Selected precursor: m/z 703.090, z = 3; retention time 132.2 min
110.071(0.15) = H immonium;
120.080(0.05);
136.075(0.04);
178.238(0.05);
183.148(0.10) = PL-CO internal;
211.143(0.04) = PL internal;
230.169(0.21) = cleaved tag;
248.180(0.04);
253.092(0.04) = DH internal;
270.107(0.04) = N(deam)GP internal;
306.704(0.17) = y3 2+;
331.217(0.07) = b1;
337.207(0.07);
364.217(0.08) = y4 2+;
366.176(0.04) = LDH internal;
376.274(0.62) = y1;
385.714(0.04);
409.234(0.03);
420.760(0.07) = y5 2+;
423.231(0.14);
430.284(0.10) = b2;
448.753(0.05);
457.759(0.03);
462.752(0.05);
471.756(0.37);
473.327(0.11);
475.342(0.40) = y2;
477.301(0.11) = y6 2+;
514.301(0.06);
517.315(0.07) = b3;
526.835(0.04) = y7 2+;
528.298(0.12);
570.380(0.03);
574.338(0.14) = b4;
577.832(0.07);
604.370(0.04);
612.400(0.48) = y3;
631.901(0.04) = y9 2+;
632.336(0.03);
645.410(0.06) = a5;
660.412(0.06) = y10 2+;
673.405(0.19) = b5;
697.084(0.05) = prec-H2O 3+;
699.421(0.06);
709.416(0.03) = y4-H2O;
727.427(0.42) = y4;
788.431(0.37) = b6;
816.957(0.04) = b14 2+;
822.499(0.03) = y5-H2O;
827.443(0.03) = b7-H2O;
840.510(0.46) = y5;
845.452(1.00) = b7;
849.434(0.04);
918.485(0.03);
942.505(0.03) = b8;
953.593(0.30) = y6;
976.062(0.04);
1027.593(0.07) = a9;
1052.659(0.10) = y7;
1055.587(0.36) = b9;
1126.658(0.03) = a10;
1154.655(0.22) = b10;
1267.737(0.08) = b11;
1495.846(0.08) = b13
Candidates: {"(tmt)-TVSGVN(deam)GPLVILDHVK(tmt)": "99%"}
PTMs: a TMT 6/10/11-plex tag on the N-terminus, deamidation on N6 and a TMT 6/10/11-plex tag on K16
Molecular formula: C90[13C]8H165N21[15N]2O27
Calculated mass: 2106.2454 Da
Backbone bonds with an ion: 15 of 15
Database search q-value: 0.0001
Protein: V-type proton ATPase subunit B, brain isoform (PGM1, A0ABI7ZMF7)
Measured neutral mass: 2106.248 Da
Order taken from the database: none

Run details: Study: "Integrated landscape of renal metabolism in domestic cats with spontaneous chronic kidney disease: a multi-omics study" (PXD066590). Species of origin: Felis catus. Recorded for this sample: material: kidney cortex. The protease here was trypsin. Spectra from Orbitrap Fusion Lumos.